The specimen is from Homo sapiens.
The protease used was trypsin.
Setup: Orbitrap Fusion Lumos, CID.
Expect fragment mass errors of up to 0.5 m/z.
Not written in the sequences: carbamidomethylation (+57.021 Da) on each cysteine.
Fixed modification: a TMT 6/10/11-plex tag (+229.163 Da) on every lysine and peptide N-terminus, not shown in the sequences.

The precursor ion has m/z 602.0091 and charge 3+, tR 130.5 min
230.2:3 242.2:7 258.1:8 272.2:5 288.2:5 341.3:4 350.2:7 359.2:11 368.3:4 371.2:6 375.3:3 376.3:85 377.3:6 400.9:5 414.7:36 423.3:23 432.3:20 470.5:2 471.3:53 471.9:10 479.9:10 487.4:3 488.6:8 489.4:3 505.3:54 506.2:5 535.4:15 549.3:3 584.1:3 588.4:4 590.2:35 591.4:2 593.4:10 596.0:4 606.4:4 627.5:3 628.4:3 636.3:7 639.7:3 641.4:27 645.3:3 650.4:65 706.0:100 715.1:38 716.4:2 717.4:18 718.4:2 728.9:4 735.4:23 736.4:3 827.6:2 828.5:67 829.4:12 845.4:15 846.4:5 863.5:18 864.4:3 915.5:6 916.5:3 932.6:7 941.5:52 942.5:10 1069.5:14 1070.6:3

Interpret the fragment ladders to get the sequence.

Precursor neutral mass is 1803.005 Da (m/z 602.0091, charge state 3+).

y series, reading in from the C-terminus, initial value water plus a proton (19.018):
y1 376.3: +357.3 = K(+229.16)
y2 505.3: +129.0 = E
y3 606.4: +101.1 = T
y4 735.4: +129.0 = E
y5 863.5: +128.1 = Q
How far from the last y ion to MH+? 940.5 = residues left unassigned

Starting from a proton (1.007), the b series reads from the N-terminus:
b1 359.2: +358.2 = E with the terminal +229.16
b ion 828.5: +469.3 = residues left unassigned
b ion 941.5: +113.0 = L/I
b ion 1069.5: +128.0 = Q

What the steps support is E<gap 469.3>LQETEK; they leave the rest open. Each L may be isoleucine.

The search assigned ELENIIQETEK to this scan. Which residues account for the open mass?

The gap of 469.3 is LENI, calculated 469.254.
Peptide mass: 1803.003 Da (calculated).

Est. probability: 0.99
Fragment ions: b1 at 359.2 | y4^2 at 368.3 | y1 at 376.3 | y1 iso1 at 377.3 | b5^2 at 414.7 | y5-18^2 at 423.3 | y5^2 at 432.3 | b6^2 at 471.3 | y6-18^2 at 479.9 | y2-18 at 487.4 | y6^2 at 488.6 | y2 at 505.3 | y2 iso1 at 506.2 | b7^2 at 535.4 | y3-18 at 588.4 | y8-18^2 at 593.4 | y3 at 606.4 | b9-18^2 at 641.4 | b9^2 at 650.4 | b10-18^2 at 706.0 | b10^2 at 715.1 | y4-18 at 717.4 | y4 at 735.4 | y4 iso1 at 736.4 | b5 at 828.5 | b5 iso1 at 829.4 | y5-18 at 845.4 | y5 at 863.5 | y5 iso1 at 864.4 | b6 at 941.5 | b6 iso1 at 942.5 | b7 at 1069.5 | b7 iso1 at 1070.6